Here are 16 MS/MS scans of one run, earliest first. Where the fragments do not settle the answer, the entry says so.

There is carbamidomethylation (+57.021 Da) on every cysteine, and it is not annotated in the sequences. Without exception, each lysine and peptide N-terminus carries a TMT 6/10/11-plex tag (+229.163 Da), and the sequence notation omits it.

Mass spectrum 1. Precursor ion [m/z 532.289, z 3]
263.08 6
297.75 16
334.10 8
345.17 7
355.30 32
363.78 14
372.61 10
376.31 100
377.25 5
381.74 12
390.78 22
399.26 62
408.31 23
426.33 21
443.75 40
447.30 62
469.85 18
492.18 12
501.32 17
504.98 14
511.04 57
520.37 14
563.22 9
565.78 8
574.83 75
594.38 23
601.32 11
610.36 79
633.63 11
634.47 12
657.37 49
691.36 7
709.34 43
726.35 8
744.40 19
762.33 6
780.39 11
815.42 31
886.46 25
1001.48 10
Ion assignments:
mz,ion
297.75,y3++
355.30,y4++
363.78,b6-H2O++
372.61,b6++
376.31,y1+
377.25,y1+ isotope
390.78,y5++
399.26,b7-H2O++
408.31,b7++
426.33,y6++
443.75,b8++
447.30,y2+
469.85,y7++
501.32,b3+
565.78,b10-H2O++
574.83,b10++
594.38,y3+
601.32,b11-H2O++
610.36,b11++
657.37,b5+
691.36,y4-H2O+
709.34,y4+
726.35,b6-H2O+
744.40,b6+
762.33,y5-H2O+
780.39,y5+
815.42,b7+
886.46,b8+
1001.48,b9+
Proposed sequence: AAEGVSAADM(ox)AK, firm

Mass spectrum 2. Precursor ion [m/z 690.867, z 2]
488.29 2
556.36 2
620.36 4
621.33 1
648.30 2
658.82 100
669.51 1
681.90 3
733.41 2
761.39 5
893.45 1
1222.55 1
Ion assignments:
mz,ion
488.29,b2+
648.30,b3+
681.90,p-H2O++
761.39,b4+
893.45,y5+
Proposed sequence: EECIPM(ox)K, good

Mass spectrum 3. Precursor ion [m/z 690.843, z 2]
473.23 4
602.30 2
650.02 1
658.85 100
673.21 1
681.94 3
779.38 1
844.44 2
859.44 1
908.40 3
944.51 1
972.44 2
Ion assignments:
mz,ion
473.23,b2+
602.30,b3+
681.94,p-H2O++
859.44,b5+
908.40,y7+
972.44,b6+
Proposed sequence: QDEAWIM(ox)SR, good

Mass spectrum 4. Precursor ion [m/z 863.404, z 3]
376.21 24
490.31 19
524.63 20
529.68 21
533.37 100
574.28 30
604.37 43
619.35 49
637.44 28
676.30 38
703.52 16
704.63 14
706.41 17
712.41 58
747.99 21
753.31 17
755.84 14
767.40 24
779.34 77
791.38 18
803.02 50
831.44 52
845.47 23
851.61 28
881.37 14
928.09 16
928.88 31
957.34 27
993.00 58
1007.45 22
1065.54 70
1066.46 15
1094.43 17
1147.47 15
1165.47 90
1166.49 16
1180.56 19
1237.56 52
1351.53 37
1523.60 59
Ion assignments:
mz,ion
376.21,y1+
490.31,y2+
533.37,y7++
574.28,b9-H2O++
604.37,y3+
619.35,b3+ or y9++
676.30,b10++
703.52,y10-H2O++
706.41,a4+
712.41,y10++
747.99,y11++
753.31,b12-H2O++
767.40,y4+
791.38,y12++
831.44,b5-H2O+
845.47,b14-H2O++
881.37,y5+
928.09,y15++
993.00,b16++
1007.45,b7+
1065.54,y7+
1066.46,y7+ isotope
1094.43,b8+
1147.47,b9-H2O+
1165.47,b9+
1166.49,b9+ isotope
1180.56,y8+
1237.56,y9+
1351.53,b10+
1523.60,b12+
Proposed sequence: M(ox)EIDDGTSAWGDPSNYNNK, firm

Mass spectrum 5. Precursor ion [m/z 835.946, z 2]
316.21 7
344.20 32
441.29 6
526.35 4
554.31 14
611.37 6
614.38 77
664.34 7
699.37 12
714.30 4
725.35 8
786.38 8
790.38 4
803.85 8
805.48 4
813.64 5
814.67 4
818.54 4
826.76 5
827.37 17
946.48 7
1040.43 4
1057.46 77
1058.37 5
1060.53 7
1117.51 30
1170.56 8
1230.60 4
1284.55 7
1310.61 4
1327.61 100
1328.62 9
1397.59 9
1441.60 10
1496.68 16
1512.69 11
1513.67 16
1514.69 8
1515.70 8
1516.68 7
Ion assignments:
mz,ion
316.21,a1+
344.20,b1+
441.29,b2+
526.35,a3+
554.31,b3+
611.37,b4+
614.38,y5+
664.34,y12++
725.35,b5+
786.38,y7+
946.48,y8+
1040.43,b8-NH3+
1057.46,b8+
1058.37,b8+ isotope
1060.53,y9+
1117.51,y10+
1170.56,b9+
1230.60,y11+
1284.55,b10+
1310.61,y12-NH3+
1327.61,y12+
1328.62,y12+ isotope
1397.59,b11+
1496.68,b12+
Proposed sequence: NPLGNCGDINLVR, firm

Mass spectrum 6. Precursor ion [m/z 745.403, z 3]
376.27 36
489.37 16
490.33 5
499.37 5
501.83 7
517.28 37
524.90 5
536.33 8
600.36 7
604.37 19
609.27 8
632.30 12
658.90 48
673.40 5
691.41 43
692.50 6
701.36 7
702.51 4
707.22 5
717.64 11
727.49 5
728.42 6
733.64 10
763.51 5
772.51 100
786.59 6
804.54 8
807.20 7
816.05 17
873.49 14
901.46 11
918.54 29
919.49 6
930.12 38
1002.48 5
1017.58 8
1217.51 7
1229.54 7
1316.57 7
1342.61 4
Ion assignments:
mz,ion
376.27,y1+
489.37,y2+
490.33,y2+ isotope
501.83,b8++
517.28,b3+
536.33,b9-H2O++
600.36,b10-H2O++
604.37,y3+
609.27,b10++
658.90,b11++
673.40,y4-H2O+
691.41,y4+
692.50,y4+ isotope
763.51,b13-H2O++
772.51,b13++
804.54,y5+
816.05,b14++
873.49,b15++ or a7+
901.46,b7+
918.54,y6+
919.49,y6+ isotope
930.12,b16++
1002.48,b8+
1017.58,y7+
1217.51,b10+
1316.57,b11+
Proposed sequence: SAEPGTETSQVNLSDLK, firm

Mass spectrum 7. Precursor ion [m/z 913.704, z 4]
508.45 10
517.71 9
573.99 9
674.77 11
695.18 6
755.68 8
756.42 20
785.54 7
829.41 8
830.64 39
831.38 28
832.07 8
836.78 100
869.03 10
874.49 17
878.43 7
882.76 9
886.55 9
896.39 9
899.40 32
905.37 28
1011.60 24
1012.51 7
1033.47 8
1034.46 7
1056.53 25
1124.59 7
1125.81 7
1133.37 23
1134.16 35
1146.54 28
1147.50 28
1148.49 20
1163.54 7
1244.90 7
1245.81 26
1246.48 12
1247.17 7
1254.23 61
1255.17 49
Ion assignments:
mz,ion
573.99,b8++
829.41,b6-H2O+
1033.47,b7+
1133.37,y19++
1146.54,b8+
Proposed sequence: TPMNSSWLPGSPM(ox)PQAQSPEEGQRPPAGDK, tentative

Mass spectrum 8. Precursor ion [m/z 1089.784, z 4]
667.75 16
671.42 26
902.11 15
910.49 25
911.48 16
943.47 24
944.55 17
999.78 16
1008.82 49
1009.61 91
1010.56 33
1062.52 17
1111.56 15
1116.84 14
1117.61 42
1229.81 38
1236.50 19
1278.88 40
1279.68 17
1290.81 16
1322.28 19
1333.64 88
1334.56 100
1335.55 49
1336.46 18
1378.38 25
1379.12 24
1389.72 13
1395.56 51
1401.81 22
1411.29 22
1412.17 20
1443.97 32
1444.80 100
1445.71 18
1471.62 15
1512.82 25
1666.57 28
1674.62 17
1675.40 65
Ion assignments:
mz,ion
671.42,b5+
910.49,b8+
911.48,b8+ isotope
1008.82,b28+++
1009.61,b9+
1010.56,b9+ isotope
1116.84,y31+++
1236.50,y11+
1333.64,y12+
1378.38,b26++
1401.81,y26-H2O++
1443.97,b27++
1674.62,y31++
Proposed sequence: SGPLSPAAVPGNQMPPRPPSGQSDSIMHPSMNQSSIAQDR, tentative

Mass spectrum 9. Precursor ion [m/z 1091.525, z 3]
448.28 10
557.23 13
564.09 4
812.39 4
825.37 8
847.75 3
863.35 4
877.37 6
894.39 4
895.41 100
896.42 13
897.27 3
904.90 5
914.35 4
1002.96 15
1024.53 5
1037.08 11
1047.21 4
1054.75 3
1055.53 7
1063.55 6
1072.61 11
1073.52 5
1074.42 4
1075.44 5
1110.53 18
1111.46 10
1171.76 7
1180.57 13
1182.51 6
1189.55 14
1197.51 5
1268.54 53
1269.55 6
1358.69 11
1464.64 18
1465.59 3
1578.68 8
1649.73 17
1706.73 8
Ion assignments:
mz,ion
448.28,y9++
557.23,y5+
812.39,y17++
825.37,b13++
847.75,y18++
863.35,b5+
877.37,y9-H2O+
895.41,y9+
896.42,y9+ isotope
904.90,y19++
1002.96,y21++
1024.53,y10+
1037.08,b18-H2O++
1072.61,b19-H2O++
1110.53,b7+
1111.46,y11+
1180.57,b21-H2O++ or b8-NH3+
1182.51,y12+
1189.55,b21++
1197.51,b8+
1268.54,b9+
1358.69,b25++
1464.64,b11+
1578.68,b12+
1649.73,b13+
1706.73,b14+
Proposed sequence: LTCMQSCSAPVNAGPSSLASEPPGSPSTPR, firm

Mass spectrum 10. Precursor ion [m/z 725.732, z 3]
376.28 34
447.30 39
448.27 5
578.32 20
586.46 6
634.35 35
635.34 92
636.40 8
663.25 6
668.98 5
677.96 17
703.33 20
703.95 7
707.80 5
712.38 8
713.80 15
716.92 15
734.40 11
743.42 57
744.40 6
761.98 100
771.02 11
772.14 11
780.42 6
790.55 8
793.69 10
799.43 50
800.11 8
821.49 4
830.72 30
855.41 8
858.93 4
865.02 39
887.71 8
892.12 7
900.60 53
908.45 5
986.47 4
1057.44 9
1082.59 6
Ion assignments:
mz,ion
376.28,y1+
447.30,y2+
448.27,y2+ isotope
578.32,y3+
634.35,b10++
635.34,y4+
636.40,y4+ isotope
677.96,b11++
712.38,b12-H2O++
716.92,y12++
734.40,y5+
743.42,b5+
744.40,b5+ isotope
761.98,b13-H2O++
771.02,b13++
790.55,b14-H2O++
799.43,b14++
821.49,y6+
865.02,b15++
900.60,b16++
908.45,y7+
1082.59,b8+
Proposed sequence: TNQGIPELNASSVGMAK, firm

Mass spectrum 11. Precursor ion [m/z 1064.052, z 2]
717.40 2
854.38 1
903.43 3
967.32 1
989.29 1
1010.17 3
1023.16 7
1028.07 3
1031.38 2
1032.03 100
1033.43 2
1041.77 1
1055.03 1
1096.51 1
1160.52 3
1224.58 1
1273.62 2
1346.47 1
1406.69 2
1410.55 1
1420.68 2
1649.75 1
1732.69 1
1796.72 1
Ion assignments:
mz,ion
717.40,y7+
854.38,b5+
903.43,y9+
1096.51,b7+
1160.52,y11+
1224.58,b8+
1273.62,y12+
Proposed sequence: TM(ox)TQFLEQGEATLSVAR, good

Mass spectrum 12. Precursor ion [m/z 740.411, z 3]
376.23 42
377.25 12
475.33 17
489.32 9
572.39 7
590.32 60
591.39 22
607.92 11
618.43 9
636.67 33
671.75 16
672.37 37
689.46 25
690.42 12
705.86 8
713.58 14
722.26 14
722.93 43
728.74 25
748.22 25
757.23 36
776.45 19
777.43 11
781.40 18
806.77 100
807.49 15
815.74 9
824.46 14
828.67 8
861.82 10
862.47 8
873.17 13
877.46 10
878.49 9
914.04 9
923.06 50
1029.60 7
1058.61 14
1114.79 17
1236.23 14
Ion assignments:
mz,ion
376.23,y1+
377.25,y1+ isotope
475.33,y2+
590.32,y3+
591.39,y3+ isotope
607.92,b9++
636.67,b10++
671.75,b11++
689.46,y4+
690.42,y4+ isotope
713.58,b12-H2O++
722.26,b12++
776.45,y5+
777.43,y5+ isotope
815.74,b14++
828.67,b5+
873.17,b15++
877.46,y6+
1058.61,y9-H2O+
Proposed sequence: ELIENSLDAGATSVDVK, good

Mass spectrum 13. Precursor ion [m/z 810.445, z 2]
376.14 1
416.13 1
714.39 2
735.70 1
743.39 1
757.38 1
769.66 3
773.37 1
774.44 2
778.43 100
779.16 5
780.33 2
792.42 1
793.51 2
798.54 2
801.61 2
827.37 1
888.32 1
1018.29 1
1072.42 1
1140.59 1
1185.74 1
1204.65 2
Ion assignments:
mz,ion
801.61,p-H2O++
Proposed sequence: GEGLQLMNLM(ox)LR, good

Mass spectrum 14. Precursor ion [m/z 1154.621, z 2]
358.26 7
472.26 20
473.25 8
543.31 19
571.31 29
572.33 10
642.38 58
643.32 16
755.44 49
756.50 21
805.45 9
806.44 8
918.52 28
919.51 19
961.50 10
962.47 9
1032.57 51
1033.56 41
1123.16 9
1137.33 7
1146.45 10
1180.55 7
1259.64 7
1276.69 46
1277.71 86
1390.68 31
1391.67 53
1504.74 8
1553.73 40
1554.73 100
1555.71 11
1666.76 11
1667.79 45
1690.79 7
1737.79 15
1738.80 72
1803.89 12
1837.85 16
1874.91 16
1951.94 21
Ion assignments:
mz,ion
358.26,b1+
472.26,b2+
473.25,b2+ isotope
543.31,a3+
571.31,b3+
572.33,b3+ isotope
642.38,b4+
643.32,b4+ isotope
755.44,b5+
756.50,b5+ isotope
805.45,y7+
918.52,b6+
919.51,b6+ isotope
961.50,y9+
1032.57,b7+
1033.56,b7+ isotope
1146.45,p-NH3++
1259.64,y12-NH3+
1276.69,y12+
1390.68,y13+
1553.73,y14+
1666.76,y15+
1737.79,y16+
Proposed sequence: QNVAIYNPSMGVSVLAPYR, firm

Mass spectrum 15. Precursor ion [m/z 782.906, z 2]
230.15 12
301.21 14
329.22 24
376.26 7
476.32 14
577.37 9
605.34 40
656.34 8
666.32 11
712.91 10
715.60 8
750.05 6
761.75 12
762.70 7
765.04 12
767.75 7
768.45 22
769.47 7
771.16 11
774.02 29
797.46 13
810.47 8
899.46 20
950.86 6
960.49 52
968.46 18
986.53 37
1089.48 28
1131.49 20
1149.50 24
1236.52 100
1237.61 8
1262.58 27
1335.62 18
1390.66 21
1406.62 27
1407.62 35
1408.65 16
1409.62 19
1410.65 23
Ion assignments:
mz,ion
301.21,a1+
329.22,b1+
476.32,b2+
577.37,a3+
605.34,b3+
666.32,y5+
768.45,b4+
769.47,b4+ isotope
774.02,p-H2O++
797.46,y6+
899.46,b5+
960.49,y7+
968.46,b6-H2O+
986.53,b6+
1089.48,y8+
1131.49,b7-H2O+
1149.50,b7+
1236.52,y9+
1237.61,y9+ isotope
1262.58,b8+
1390.66,b9+
Proposed sequence: VFEYMSYLQR, firm

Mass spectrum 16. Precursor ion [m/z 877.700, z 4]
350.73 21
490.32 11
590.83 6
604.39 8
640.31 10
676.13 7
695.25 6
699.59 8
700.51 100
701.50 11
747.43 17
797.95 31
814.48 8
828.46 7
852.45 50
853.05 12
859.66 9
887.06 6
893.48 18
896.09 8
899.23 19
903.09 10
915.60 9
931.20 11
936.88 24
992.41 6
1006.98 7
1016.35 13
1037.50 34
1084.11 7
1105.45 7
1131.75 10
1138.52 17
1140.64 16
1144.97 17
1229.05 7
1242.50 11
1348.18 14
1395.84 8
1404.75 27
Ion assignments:
mz,ion
350.73,y4++
490.32,y2+
604.39,b4+
700.51,y4+
814.48,b6+
852.45,b14++
859.66,y13++
887.06,b15-H2O++
896.09,b15++
903.09,y14++
915.60,b7+
1016.35,y16++
1084.11,b18++
1131.75,b9+
1140.64,b19++
Proposed sequence: VTSSPITSEEESNLSNDFIDENGLPINK, good

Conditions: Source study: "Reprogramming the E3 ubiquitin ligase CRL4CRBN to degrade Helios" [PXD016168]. Origin (species): Homo sapiens. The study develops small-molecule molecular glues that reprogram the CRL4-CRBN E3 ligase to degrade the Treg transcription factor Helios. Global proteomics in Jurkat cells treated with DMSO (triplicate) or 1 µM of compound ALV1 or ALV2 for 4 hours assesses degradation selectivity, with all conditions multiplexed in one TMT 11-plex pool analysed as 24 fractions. Sample details: run type: fraction series; strain: Jurkat; material: cells; health: T-cell acute lymphoblastic leukemia cell line; time: 4 hours; tmt channels: vehicle (DMSO) x3, ALV1 1 µM, ALV2 1 µM; fraction: 5. Digestion of the proteins employed trypsin. Acquisition details: instrument Orbitrap Fusion Lumos, fragmentation CID. Fragment m/z values are accurate only to about 0.5.